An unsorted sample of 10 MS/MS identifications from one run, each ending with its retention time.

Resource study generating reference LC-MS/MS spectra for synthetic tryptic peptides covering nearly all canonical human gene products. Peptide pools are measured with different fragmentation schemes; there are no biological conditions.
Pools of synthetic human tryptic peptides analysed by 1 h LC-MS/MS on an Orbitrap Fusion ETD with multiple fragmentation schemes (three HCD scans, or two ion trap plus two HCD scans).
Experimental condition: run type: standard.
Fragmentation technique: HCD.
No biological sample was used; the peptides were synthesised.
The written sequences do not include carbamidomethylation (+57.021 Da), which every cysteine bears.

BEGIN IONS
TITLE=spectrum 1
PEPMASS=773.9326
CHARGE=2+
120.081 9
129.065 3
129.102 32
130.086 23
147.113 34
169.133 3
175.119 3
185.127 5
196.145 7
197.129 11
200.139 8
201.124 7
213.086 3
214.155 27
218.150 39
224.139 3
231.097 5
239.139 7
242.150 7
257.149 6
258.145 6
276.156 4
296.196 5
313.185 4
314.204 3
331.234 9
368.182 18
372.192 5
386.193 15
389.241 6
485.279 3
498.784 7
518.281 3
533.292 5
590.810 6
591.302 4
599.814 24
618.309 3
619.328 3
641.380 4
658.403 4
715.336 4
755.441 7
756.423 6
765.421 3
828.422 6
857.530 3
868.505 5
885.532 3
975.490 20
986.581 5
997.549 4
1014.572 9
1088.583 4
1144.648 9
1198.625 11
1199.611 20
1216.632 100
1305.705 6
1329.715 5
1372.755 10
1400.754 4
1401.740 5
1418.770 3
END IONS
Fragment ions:
y1: 147.113
y2: 218.150
y3: 331.234
y5: 533.292
y11: 1305.705
b2: 242.150
b5: 658.403
b7: 885.532
b8: 1014.572
b10: 1216.632
b11: 1329.715
b12: 1400.754
y1-H2O: 129.102
y1-NH3: 130.086
y2-H2O: 200.139
y2-NH3: 201.124
y3-NH3: 314.204
b2-H2O: 224.139
b3-NH3: 372.192
b4-NH3: 485.279
b5-NH3: 641.380
b7-NH3: 868.505
b8-NH3: 997.549
b8-H2O(2+): 498.784
b10-H2O: 1198.625
b10-NH3: 1199.611
b10-H2O(2+): 599.814
a2: 214.155
a7: 857.530
a8: 986.581
a12: 1372.755
parent-NH3(2+): 765.421
internal-IA: 185.127
imm(F): 120.081
Best match: QIFLRNLESDIAK
Certainty: confident
Retention time: 40.5 min

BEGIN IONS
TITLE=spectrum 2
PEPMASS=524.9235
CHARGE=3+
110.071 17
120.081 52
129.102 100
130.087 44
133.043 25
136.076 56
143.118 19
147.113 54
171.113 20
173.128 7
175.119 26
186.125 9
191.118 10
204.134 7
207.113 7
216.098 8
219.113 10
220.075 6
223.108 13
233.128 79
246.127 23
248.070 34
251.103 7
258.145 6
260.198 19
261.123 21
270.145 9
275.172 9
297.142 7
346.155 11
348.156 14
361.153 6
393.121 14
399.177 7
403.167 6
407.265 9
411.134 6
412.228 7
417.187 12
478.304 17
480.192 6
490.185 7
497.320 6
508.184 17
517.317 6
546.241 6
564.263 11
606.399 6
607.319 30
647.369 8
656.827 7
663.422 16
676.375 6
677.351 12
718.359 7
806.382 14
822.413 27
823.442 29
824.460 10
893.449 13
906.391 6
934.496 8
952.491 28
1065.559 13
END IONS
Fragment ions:
y1: 147.113
y2: 260.198
y3: 407.265
y3(2+): 204.134
y4: 478.304
y5: 606.399
y6: 663.422
y7: 823.442
y7(2+): 412.228
y8: 952.491
y11(2+): 656.827
b2: 261.123
b3: 348.156
b4: 508.184
y1-H2O: 129.102
y1-NH3: 130.087
y8-H2O: 934.496
a2: 233.128
a4: 480.192
internal-GK: 186.125
internal-AF-CO: 191.118
internal-AF: 219.113
internal-SC-CO: 220.075
internal-YS-CO: 223.108
internal-SC: 248.070
internal-YS: 251.103
internal-CGK: 346.155
internal-SCI: 361.153
internal-YSC-H2O: 393.121
internal-CIE: 403.167
internal-YSC: 411.134
imm(F): 120.081
imm(C(cam)): 133.043
imm(Y): 136.076
Best match: PYSCIECGKAFIK
Certainty: confident
Retention time: 30.3 min

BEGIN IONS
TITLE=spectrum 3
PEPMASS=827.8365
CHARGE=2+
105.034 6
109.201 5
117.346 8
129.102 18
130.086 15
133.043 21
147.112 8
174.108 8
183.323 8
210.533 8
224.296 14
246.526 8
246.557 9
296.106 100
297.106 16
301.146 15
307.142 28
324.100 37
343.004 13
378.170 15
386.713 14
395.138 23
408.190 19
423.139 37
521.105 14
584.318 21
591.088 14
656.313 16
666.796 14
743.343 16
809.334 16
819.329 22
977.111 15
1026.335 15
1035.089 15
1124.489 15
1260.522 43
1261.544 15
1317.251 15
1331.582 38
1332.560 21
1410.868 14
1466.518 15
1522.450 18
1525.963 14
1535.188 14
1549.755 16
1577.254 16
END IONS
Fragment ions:
y1: 147.112
y2: 307.142
y3: 408.190
y5: 656.313
y6: 743.343
y10: 1260.522
y11: 1331.582
b2: 324.100
b3: 395.138
y1-H2O: 129.102
y1-NH3: 130.086
a1: 133.043
a2: 296.106
parent-NH3(2+): 819.329
Best match: CYANDCKSFTTCK
Certainty: confident
Retention time: 19.1 min

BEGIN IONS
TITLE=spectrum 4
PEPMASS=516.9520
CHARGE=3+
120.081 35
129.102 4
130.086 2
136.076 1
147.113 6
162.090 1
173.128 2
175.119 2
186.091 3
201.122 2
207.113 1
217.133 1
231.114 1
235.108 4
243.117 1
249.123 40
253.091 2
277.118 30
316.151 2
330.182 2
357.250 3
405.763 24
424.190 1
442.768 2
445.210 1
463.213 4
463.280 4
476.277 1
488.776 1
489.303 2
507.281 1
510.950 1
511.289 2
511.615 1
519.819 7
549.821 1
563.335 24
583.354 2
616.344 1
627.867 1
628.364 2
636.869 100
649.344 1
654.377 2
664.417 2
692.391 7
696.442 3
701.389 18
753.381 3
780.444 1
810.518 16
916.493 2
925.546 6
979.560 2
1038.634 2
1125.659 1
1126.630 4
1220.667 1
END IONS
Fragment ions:
y1: 147.113
y3: 357.250
y7: 810.518
y7(2+): 405.763
y8: 925.546
y8(2+): 463.280
y9: 1038.634
y9(2+): 519.819
y10: 1125.659
y10(2+): 563.335
y11(2+): 636.869
y12(2+): 701.389
b2: 277.118
b3: 424.190
y1-H2O: 129.102
y1-NH3: 130.086
y6-NH3: 696.442
y11-H2O(2+): 627.867
y11-NH3(2+): 628.364
y12-H2O(2+): 692.391
a2: 249.123
parent-H2O(3+): 510.950
internal-SL-CO: 173.128
internal-SL: 201.122
internal-FS-CO: 207.113
internal-FS: 235.108
internal-SLD: 316.151
internal-PSRLPI: 664.417
imm(F): 120.081
Best match: FEFSLDPSRLPIK
Certainty: confident
Retention time: 56.3 min

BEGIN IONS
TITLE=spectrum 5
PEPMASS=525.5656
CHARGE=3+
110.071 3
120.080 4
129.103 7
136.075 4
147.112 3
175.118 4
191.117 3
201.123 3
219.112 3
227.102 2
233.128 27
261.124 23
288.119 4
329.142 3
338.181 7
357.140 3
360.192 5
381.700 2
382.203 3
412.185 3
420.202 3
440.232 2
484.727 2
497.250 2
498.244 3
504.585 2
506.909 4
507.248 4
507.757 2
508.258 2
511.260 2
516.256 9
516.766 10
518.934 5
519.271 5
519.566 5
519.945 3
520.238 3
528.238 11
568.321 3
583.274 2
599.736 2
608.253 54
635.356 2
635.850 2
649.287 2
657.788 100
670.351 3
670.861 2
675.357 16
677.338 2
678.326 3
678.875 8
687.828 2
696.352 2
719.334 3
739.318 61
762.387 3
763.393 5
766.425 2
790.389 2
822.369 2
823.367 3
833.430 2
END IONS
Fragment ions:
y1: 175.118
y7(2+): 420.202
y8(2+): 484.727
y9(2+): 528.238
y10(2+): 608.253
y11(2+): 657.788
y12(2+): 739.318
b2: 261.124
b3: 360.192
y7-NH3: 822.369
y10-NH3(2+): 599.736
a2: 233.128
parent-H2O(3+): 519.566
imm(F): 120.080
imm(Y): 136.075
Best match: PYVCSECGRGFSR
Certainty: confident
Retention time: 21.4 min

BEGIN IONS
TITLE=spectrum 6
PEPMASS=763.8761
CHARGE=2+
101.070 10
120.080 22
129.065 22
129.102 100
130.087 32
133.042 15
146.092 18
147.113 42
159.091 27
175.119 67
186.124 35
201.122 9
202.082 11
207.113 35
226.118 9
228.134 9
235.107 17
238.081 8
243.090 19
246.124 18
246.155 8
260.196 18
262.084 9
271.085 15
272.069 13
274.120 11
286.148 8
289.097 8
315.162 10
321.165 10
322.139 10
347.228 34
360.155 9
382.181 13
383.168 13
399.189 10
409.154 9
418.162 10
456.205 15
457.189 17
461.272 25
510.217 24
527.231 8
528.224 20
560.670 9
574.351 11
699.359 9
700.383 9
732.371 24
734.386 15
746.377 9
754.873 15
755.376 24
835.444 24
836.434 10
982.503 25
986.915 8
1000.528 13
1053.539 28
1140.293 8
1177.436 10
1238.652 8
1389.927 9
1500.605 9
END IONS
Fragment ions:
y1: 147.113
y2: 260.196
y3: 347.228
y4: 461.272
y5: 574.351
y6: 734.386
y8: 982.503
y9: 1053.539
y11: 1238.652
b2: 289.097
y1-H2O: 129.102
y1-NH3: 130.087
b2-H2O: 271.085
b2-NH3: 272.069
b4-H2O: 456.205
b4-NH3: 457.189
b5-NH3: 528.224
a1: 101.070
parent-H2O(2+): 754.873
internal-FTC: 409.154
imm(F): 120.080
imm(C(cam)): 133.042
parent-H2O(2+) isotope: 755.376
Best match: QCGKAFTCLNSLK
Certainty: confident
Retention time: 29.3 min

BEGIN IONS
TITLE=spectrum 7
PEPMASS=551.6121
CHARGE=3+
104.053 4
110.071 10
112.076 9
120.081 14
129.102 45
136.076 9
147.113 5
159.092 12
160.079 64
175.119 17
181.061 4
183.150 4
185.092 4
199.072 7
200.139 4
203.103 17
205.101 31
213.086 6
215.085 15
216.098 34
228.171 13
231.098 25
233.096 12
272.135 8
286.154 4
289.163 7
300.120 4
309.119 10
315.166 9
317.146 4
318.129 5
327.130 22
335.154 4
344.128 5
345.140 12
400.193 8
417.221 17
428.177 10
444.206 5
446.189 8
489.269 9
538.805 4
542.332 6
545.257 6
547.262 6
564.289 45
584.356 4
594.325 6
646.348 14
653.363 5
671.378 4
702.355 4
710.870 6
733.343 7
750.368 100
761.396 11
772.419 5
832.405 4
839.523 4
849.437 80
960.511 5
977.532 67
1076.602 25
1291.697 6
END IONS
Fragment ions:
y1: 175.119
y2: 289.163
y3: 417.221
y4: 564.289
y5: 750.368
y6: 849.437
y7: 977.532
y7(2+): 489.269
y8: 1076.602
y8(2+): 538.805
y10: 1291.697
y10(2+): 646.348
y11(2+): 710.870
y12(2+): 761.396
b2: 233.096
y2-NH3: 272.135
y3-NH3: 400.193
y4-NH3: 547.262
y5-NH3: 733.343
y6-NH3: 832.405
y7-NH3: 960.511
y9-NH3(2+): 594.325
y11-NH3(2+): 702.355
b2-H2O: 215.085
b3-H2O: 344.128
a2: 205.101
internal-TE-CO: 203.103
internal-TE-H2O: 213.086
internal-SQ: 216.098
internal-VK: 228.171
internal-TE: 231.098
internal-VW: 286.154
internal-TES-H2O: 300.120
internal-SQV: 315.166
internal-TES: 318.129
internal-ESQ-H2O: 327.130
internal-ESQ: 345.140
internal-ESQV: 444.206
internal-TESQ: 446.189
imm(M): 104.053
imm(F): 120.081
imm(W): 159.092
Best match: MTESQVKVWFQNR
Certainty: confident
Retention time: 35.9 min

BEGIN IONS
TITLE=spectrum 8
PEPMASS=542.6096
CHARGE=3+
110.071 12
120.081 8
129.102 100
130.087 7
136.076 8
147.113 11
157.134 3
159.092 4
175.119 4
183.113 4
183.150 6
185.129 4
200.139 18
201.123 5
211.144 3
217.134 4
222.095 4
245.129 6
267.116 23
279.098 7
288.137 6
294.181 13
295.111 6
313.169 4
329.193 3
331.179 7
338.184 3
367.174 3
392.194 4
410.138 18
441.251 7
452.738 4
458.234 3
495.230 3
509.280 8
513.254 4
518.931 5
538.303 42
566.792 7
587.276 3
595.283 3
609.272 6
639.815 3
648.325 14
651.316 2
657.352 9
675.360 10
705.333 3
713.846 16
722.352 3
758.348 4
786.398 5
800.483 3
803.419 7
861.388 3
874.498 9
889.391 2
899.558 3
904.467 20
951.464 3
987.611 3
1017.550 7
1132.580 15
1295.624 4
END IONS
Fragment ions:
y1: 147.113
y2: 294.181
y3: 441.251
y4: 538.303
y5: 675.360
y5(2+): 338.184
y6: 803.419
y7: 904.467
y7(2+): 452.738
y8: 1017.550
y8(2+): 509.280
y9: 1132.580
y9(2+): 566.792
y10(2+): 648.325
y11(2+): 713.846
y12(3+): 518.931
b2: 200.139
b3: 331.179
b5: 609.272
b6: 722.352
b8: 951.464
y1-H2O: 129.102
y1-NH3: 130.087
y6-NH3: 786.398
y10-NH3(2+): 639.815
b2-NH3: 183.113
b3-H2O: 313.169
b6-NH3: 705.333
internal-PF-CO: 217.134
internal-PF: 245.129
internal-MY-CO: 267.116
internal-YD: 279.098
internal-MY: 295.111
internal-TQH: 367.174
internal-PFF: 392.194
internal-MYD: 410.138
imm(H): 110.071
imm(F): 120.081
imm(Y): 136.076
Best match: AKMYDITQHPFFK
Certainty: confident
Retention time: 35.3 min

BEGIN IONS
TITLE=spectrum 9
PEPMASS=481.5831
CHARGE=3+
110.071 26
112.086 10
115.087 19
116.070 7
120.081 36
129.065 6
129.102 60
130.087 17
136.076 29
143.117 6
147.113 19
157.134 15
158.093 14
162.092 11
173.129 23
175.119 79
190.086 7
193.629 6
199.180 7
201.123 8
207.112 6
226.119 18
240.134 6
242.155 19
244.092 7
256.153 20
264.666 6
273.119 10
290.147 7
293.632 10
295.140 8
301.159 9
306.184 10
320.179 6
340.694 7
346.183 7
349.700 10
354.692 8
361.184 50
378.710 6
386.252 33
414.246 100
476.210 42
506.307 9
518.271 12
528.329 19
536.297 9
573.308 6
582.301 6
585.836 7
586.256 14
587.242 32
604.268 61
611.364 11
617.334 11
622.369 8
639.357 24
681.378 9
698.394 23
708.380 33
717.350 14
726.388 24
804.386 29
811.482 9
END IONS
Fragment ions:
y1: 175.119
y2: 290.147
y3: 361.184
y4: 476.210
y5: 604.268
y6: 717.350
y7: 804.386
b3: 301.159
b4: 414.246
b5(2+): 256.153
b6: 639.357
b6(2+): 320.179
b7: 726.388
y1-NH3: 158.093
y2-NH3: 273.119
y5-H2O: 586.256
y5-NH3: 587.242
y5-H2O(2+): 293.632
b7-H2O: 708.380
b7-H2O(2+): 354.692
a4: 386.252
a6: 611.364
a7: 698.394
internal-SL-CO: 173.129
internal-SL: 201.123
internal-PQ: 226.119
internal-QD: 244.092
imm(R-NH3): 112.086
Best match: SRGLPQSLQDADR
Certainty: confident
Retention time: 24.9 min

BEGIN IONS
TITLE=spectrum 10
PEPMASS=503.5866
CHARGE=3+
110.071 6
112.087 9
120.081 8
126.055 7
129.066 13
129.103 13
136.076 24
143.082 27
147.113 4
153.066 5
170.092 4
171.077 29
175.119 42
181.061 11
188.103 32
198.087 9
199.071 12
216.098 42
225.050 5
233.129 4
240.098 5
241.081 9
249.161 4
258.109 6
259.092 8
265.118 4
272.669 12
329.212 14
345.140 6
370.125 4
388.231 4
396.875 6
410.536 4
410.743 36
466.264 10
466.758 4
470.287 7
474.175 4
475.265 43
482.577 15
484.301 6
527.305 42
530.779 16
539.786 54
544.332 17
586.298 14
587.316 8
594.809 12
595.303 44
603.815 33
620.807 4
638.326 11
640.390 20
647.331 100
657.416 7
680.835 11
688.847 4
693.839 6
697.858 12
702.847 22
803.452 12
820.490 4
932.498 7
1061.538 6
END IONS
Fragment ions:
y1: 175.119
y5: 544.332
y5(2+): 272.669
y6: 657.416
y6(2+): 329.212
y7(2+): 410.743
y8(2+): 475.265
y9(2+): 539.786
y10(2+): 603.815
y11(2+): 647.331
y12(2+): 697.858
b2: 216.098
y4-NH3: 470.287
y5-NH3: 527.305
y6-NH3: 640.390
y7-NH3: 803.452
y8-NH3: 932.498
y8-H2O(2+): 466.264
y9-NH3: 1061.538
y9-H2O(2+): 530.779
y10-H2O(2+): 594.809
y10-NH3(2+): 595.303
y11-H2O(2+): 638.326
y12-H2O(2+): 688.847
b2-H2O: 198.087
b2-NH3: 199.071
a2: 188.103
internal-QE-H2O: 240.098
internal-EE-H2O: 241.081
internal-QE: 258.109
internal-EE: 259.092
internal-SQE: 345.140
imm(R-NH3): 112.087
imm(Y): 136.076
Best match: NTSQEEYLGGVRR
Certainty: confident
Retention time: 22.3 min